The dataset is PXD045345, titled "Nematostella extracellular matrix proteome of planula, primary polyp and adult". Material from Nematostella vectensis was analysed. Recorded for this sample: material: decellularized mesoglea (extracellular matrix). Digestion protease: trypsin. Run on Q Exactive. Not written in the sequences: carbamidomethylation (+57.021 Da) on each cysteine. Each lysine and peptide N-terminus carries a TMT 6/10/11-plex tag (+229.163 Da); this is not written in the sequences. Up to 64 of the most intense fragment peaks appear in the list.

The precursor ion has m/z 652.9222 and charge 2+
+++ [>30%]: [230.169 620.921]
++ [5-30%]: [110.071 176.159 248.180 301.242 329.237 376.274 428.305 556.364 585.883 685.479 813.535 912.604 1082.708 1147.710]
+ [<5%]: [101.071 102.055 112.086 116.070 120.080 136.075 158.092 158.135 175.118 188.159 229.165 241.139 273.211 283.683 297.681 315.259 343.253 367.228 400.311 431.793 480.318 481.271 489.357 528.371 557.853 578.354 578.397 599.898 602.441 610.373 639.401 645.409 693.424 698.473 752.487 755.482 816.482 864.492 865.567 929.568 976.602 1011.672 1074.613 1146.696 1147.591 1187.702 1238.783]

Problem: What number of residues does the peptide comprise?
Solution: 7 amino acid residues.

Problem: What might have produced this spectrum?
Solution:
  VVQM[Oxidation]LLK	almost certain, 99%

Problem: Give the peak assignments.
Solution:
376.27,y1
489.36,y2
602.44,y3
976.60,y6
329.24,b1
428.31,b2
556.36,b3
816.48,b5
929.57,b6
685.48,y4-CH4SO
813.54,y5-CH4SO
912.60,y6-CH4SO
639.40,b4-CH4SO
752.49,b5-CH4SO
865.57,b6-CH4SO
301.24,a1
400.31,a2
528.37,a3
620.92,prec-CH4SO++
101.07,imm Q
230.17,whole tag

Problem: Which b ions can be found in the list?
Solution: b1, b2, b3, b5 and b6.

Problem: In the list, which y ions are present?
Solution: y1, y2, y3 and y6.

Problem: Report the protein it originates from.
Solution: Cullin-associated NEDD8-dissociated protein 1 (NEMVEDRAFT_v1g128552, A7SR99), residues 49 to 55.